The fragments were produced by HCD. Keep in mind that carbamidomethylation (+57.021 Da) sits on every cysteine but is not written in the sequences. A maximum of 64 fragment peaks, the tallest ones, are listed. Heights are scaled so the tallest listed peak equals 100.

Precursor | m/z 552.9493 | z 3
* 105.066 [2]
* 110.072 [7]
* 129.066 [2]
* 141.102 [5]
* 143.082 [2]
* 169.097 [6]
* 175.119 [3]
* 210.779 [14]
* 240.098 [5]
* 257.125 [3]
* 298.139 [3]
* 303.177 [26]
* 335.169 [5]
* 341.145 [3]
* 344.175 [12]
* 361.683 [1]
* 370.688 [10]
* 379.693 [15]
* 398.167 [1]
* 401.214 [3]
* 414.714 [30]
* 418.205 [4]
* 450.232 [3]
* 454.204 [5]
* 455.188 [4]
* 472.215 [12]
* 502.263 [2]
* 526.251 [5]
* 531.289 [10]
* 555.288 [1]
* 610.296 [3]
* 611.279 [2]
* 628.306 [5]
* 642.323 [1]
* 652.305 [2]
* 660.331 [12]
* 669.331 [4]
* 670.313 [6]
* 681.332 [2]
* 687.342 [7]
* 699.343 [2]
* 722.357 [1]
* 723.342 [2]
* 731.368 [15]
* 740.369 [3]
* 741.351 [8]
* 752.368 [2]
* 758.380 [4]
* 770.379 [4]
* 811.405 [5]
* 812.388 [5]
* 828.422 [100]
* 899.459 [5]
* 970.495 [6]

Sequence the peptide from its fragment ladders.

The precursor, m/z 552.9493 with charge state 3+, has neutral mass 1655.826 Da.

For the y series, read from the C-terminus and start from water plus a proton (19.018):
y1 175.119: +156.101 = R
y2 303.177: +128.058 = Q
y3 418.205: +115.028 = D
y4 531.289: +113.084 = L/I
y5 660.331: +129.042 = E
y6 731.368: +71.037 = A
y7 828.422: +97.054 = P
y8 899.459: +71.037 = A
y9 970.495: +71.036 = A
Last y ion to whole peptide (MH+): 686.34 = a gap, not read here

We read the b series from the N-terminus, starting from a proton (1.007):
b ion 472.215: +471.208 = a gap, not read here
b ion 687.342: +215.127 = tentatively K + S, order unknown
b ion 758.380: +71.038 = A

Putting the steps together: <471.208><215.127>AAPAELDQR. This is not a full sequence. I and L are not distinguished.

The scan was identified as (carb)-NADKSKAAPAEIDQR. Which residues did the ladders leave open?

(carb)-NADK weighs 471.208, for the gap of 471.208.
SK weighs 215.127, for the gap of 215.127.
Total: 1655.823 Da calculated, 1655.826 Da from the precursor.

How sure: 0.99
Peak labels:
- 828.422: y7
- 414.714: y7^2
- 303.177: y2
- 731.368: y6
- 379.693: b7^2
- 472.215: b4
- 660.331: y5
- 344.175: b6^2
- 370.688: b7-18^2
- 531.289: y4
- 741.351: b7-17
- 687.342: b6
- 970.495: y9
- 169.097: internal-AP
- 670.313: b6-17
- 454.204: b4-18
- 526.251: internal-PAEID
- 812.388: b8-17
- 141.102: internal-AP-28
- 335.169: b6-18^2
- 811.405: b8-18
- 899.459: y8
- 418.205: y3
- 758.380: b7
- 669.331: b6-18
- 455.188: b4-17
- 175.119: y1
- 298.139: internal-PAE
- 450.232: y8^2
- 740.369: b7-18
- 143.082: internal-AA
- 642.323: y5-18